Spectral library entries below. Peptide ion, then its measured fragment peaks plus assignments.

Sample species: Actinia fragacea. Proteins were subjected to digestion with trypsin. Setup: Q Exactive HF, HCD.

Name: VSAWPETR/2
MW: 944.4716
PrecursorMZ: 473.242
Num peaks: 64
101.071 176
102.055 133 Imm-E
105.066 90
110.071 341
117.102 113
120.080 302
129.066 82
129.102 873
130.086 190
132.081 68
133.043 69
136.075 297
147.076 123
147.112 436
155.081 74
157.097 113
159.076 69
159.091 655 Imm-W
159.112 797 a2
169.096 255 b2-H2O
170.059 91
173.128 195
175.118 328 y1
183.112 89
187.086 71
187.107 351 b2
197.128 70
200.139 122
201.122 184
207.112 89
211.107 89
214.118 81
215.138 128
227.102 70
228.133 174
230.128 71
240.097 103
240.133 260 b3-H2O
248.160 115
258.122 90
258.144 86 b3
260.195 80
276.166 282 y2
294.180 151
301.186 74
346.207 125
352.706 143
415.230 100
458.295 181
485.234 120 y4-NH3
492.279 321
502.260 999 y4
505.257 71
633.314 75
688.338 231 y5
704.406 444
717.394 82
729.411 137
746.401 132
758.437 176
759.370 320 y6
833.432 222
845.448 116
846.401 360 y7
Match probability: 99%

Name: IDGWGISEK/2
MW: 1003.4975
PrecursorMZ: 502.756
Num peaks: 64
101.071 90
102.055 85 Imm-E
110.071 178
120.080 306
129.102 364 y1-H2O
130.086 154 y1-NH3
136.075 232
143.117 122 int(GI-CO)
147.112 369 y1
155.081 60
157.096 68
157.133 97
158.092 115
159.091 273 Imm-W
159.112 84
171.112 90 int(GI)
173.128 71
175.118 196
183.112 309
186.087 75
187.107 162
187.143 348
197.128 89
201.122 959 a2
210.015 99
215.138 143
226.118 61
229.117 474 b2
235.107 61
243.133 77
244.092 70
244.107 87 int(GW)
244.164 88
258.144 110 a3
260.196 92
276.154 79 y2
286.138 119 b3
299.060 102
300.191 75
301.128 111 int(GWG)
304.160 102
337.184 93
363.186 559 y3
385.170 75
416.154 180 int(DGWG)
426.211 83
428.728 70
476.267 110 y4
493.223 107
531.288 94
532.290 97
533.291 682 y5
640.291 95
687.374 62
688.377 186
719.368 123 y6
759.395 138
774.406 118
775.408 459
776.390 914 y7
789.453 95
873.405 142 y8-H2O
890.407 89
891.416 999 y8
Match probability: 99%

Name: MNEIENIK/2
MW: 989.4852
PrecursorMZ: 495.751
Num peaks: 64
101.071 101
102.055 211 Imm-E
104.053 999 Imm-M
110.072 184
120.081 486
129.103 724 y1-H2O
130.087 513 y1-NH3
133.043 113
136.076 830
143.118 985
147.113 528 y1
157.097 128
157.134 433
171.113 264
172.072 97
173.092 152
173.129 317
175.108 244
175.119 380
181.061 108
185.092 155
185.129 201
185.165 95
186.124 143
201.069 140
201.087 108
201.124 150
203.103 183
215.140 121
216.098 152
226.082 117
229.064 128 b2-NH3
244.093 212
246.091 210 b2
249.123 98
256.129 101
260.198 129 y2
262.140 171
305.182 159
345.140 109
357.176 176 int(NEI)
374.239 149 y3
375.223 134
392.213 107
411.246 118
445.211 102
463.250 118
475.288 217
503.282 333 y4
588.372 190
595.365 98
616.368 200 y5
676.362 205
713.392 115
717.410 99
745.409 218 y6
746.403 111
788.452 316
790.403 172
807.401 209
818.423 94
819.427 365
842.425 105 y7-NH3
859.453 309 y7
Match probability: 99%

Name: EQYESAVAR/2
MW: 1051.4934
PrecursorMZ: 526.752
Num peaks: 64
101.071 50 Imm-Q
102.055 269 a1
104.053 94
110.071 119
120.080 51
129.065 444
129.102 246
130.049 50
130.086 77
131.081 40 int(SA-CO)
133.042 85
136.075 999 Imm-Y
147.076 199
147.112 150
148.060 92
156.076 37
159.076 40 int(SA)
162.021 46
171.075 49
173.128 37
175.118 244 y1
179.048 140
186.086 49
195.076 79
201.122 40
212.102 148
215.138 65
217.081 35 int(ES)
223.070 75
229.129 54 y2-NH3
240.097 458 b2-H2O
241.080 85 b2-NH3
244.164 88
246.155 200 y2
247.106 63
248.068 52
249.097 93
258.107 182 b2
258.143 38 int(SAV)
263.086 70
265.117 101 int(YE-CO)
279.132 272
293.112 168 int(YE)
307.141 37
345.223 158 y3
358.137 111
375.163 49
386.133 42
403.159 135 b3-H2O
416.259 252 y4
444.181 60
453.224 51 y8-H2O++
462.728 73
503.290 846 y5
529.295 58
614.322 169 y6-H2O
632.332 573 y6
658.275 211
777.383 49 y7-H2O
795.394 887 y7
827.398 41
904.343 34
906.425 80 y8-NH3
939.397 42
Match probability: 99%

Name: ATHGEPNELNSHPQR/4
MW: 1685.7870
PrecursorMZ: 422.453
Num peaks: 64
101.071 52 Imm-Q
102.055 177 Imm-E
110.071 544 Imm-H
115.086 50
120.081 57
129.102 236
130.086 80
136.075 71
147.112 177
159.112 100
175.118 218 y1
187.107 65
195.087 95 int(HG)
197.103 50 int(SH-CO)
197.127 54
212.102 72 int(PN)
215.138 58
216.097 52
225.097 82 int(SH)
226.117 60 int(PQ)
239.112 115 int(TH)
266.123 81
269.147 169 y4++
274.133 132
297.137 55 b6++
306.119 72
308.650 49
310.149 90 b3
312.663 99 y5++
320.187 263
323.145 67
323.170 48
324.132 102
361.171 89 y6-NH3++
367.171 95 b4
369.683 313 y6++
372.222 59
394.217 81
397.217 50
400.228 999 y3
411.897 58
412.231 60
425.175 55 int(THGE)
426.225 175 y7++
434.699 53
468.218 63 a5
469.275 281
475.280 51
478.202 48 b5-H2O
481.740 120 y8-H2O++
490.746 83 y8++
496.212 329 b5
530.798 54
537.287 159 y4
539.308 109
574.315 57
582.824 479
609.341 63
624.318 174 y5
627.344 111
668.379 65
696.374 220
707.305 62 b7
738.359 193 y6
Match probability: 99%